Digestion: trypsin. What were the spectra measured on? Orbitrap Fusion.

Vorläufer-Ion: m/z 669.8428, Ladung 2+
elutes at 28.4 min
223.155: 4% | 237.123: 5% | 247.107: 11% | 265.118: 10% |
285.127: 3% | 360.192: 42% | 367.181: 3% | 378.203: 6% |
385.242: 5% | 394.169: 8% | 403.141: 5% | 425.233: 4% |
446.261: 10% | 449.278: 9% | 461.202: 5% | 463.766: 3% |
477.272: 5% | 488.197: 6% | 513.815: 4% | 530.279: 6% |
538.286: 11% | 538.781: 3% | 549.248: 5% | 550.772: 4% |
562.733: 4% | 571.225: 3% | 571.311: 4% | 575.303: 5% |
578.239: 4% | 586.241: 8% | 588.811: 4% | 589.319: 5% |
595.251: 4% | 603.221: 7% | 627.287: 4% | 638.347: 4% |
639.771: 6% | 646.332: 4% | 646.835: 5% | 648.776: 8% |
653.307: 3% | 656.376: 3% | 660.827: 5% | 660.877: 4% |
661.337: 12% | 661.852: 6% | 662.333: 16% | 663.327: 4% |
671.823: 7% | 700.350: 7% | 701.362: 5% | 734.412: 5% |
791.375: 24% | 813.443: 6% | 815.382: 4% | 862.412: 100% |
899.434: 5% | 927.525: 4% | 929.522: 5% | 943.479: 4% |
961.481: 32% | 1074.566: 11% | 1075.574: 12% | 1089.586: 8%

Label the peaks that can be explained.
y4	446.26
y5 +E	575.30
y6 +S	662.33
y7 +E	791.38
y8 +A	862.41
y9 +V	961.48
y10 +L	1074.57
b2 +YT	265.12
b3 +L	378.20
b4 +V	477.27
y9-18	943.48
b2-18	247.11
b3-18	360.19
a2	237.12
a4	449.28
int. TLVA	385.24
y10 13C	1075.57

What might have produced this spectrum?
YTLVAESEADLK
Probability correct: 0.99

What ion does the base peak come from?
Ion: y8. m/z: 862.412. Corresponds to the last 8 residues (AESEADLK), charge 1+.

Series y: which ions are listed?
y4, y5, y6, y7, y8, y9 and y10.